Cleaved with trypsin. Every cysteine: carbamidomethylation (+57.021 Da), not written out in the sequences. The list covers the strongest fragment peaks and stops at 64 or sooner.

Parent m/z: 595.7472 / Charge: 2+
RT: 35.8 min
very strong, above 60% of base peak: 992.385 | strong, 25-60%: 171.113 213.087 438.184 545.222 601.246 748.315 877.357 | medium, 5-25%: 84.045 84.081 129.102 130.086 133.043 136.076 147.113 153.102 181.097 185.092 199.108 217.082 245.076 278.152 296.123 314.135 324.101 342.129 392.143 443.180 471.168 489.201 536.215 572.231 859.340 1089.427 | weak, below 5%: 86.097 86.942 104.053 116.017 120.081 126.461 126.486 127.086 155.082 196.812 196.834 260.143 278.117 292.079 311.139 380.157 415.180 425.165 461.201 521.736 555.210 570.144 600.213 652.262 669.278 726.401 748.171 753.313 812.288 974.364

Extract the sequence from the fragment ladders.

With a charge of 2+, the precursor at m/z 595.7472 amounts to 1189.480 Da as a neutral molecule.

The y ladder begins at 19.018 (water plus a proton) and is read from the C-terminus:
y1 147.113: +128.095 = K
y2 278.152: +131.039 = M
y3 438.184: +160.032 = C(+57.02)
y4 601.246: +163.062 = Y
y5 748.315: +147.069 = F
y6 877.357: +129.042 = E
y7 992.385: +115.028 = D
Delta mass, final y ion to intact peptide (MH+): 198.10 = a gap (could be P + T, in either order)

The b ladder begins at 1.007 (a proton) and is read from the N-terminus:
b2 199.108: +198.101 = a gap (could be P + T, in either order)
b3 314.135: +115.027 = D
b4 443.180: +129.045 = E
b6 753.313: +310.133 = a gap (could be F + Y, in either order)
The whole peptide (MH+ - H2O) lies 419.16 above the last b ion, matching a stretch that the mass alone does not identify

Together the steps give [198.101 Da]DEFYCMK, with each open stretch written as its mass.

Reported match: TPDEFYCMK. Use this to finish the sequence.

198.101 Da is TP, whose residues add up to 198.100.
Peptide mass: 1189.478 Da (calculated).

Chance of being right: 99%
Fragment assignments:
| m/z | ion |
|---|---|
| 84.045 | imm(E-18) |
| 84.081 | imm(K-17) |
| 104.053 | imm(M) |
| 120.081 | imm(F) |
| 129.102 | y1-18 |
| 130.086 | y1-17 |
| 133.043 | imm(C(cam)) |
| 136.076 | imm(Y) |
| 147.113 | y1 |
| 171.113 | a2 |
| 181.097 | b2-18 |
| 185.092 | int. PD-28 |
| 199.108 | b2 |
| 213.087 | int. PD |
| 217.082 | int. DE-28 |
| 245.076 | int. DE |
| 260.143 | y2-18 |
| 278.152 | y2 |
| 292.079 | int. CM |
| 296.123 | b3-18 |
| 311.139 | int. FY |
| 314.135 | b3 |
| 324.101 | int. YC |
| 342.129 | int. PDE |
| 392.143 | int. DEF |
| 415.180 | a4 |
| 425.165 | b4-18 |
| 438.184 | y3 |
| 443.180 | b4 |
| 471.168 | int. FYC |
| 489.201 | int. PDEF |
| 536.215 | y8-18^2+ |
| 545.222 | y8^2+ |
| 555.210 | int. DEFY |
| 572.231 | b5-18 |
| 600.213 | int. EFYC |
| 601.246 | y4 |
| 652.262 | int. PDEFY |
| 748.315 | y5 |
| 753.313 | b6 |
| 812.288 | int. PDEFYC |
| 859.340 | y6-18 |
| 877.357 | y6 |
| 992.385 | y7 |